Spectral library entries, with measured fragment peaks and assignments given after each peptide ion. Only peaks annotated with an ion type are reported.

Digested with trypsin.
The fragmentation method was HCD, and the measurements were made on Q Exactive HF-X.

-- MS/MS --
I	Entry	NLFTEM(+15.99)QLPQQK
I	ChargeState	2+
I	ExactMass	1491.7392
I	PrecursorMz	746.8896
m/z, norm. int., Ion
120.083, 55, imm. F
129.104, 16, y1-H2O
130.089, 7, y1-NH3
147.115, 16, y1
200.142, 60, a2
228.137, 37, b2
258.147, 8, y2-NH3
275.175, 12, y2
354.182, 9, PQQ internal
375.208, 21, b3
500.289, 100, y4
888.472, 8, y7
1017.519, 9, y8
1054.567, 10, y9-CH4SO
1118.567, 21, y9
1201.640, 7, y10-CH4SO
1265.634, 14, y10
Conf.: firm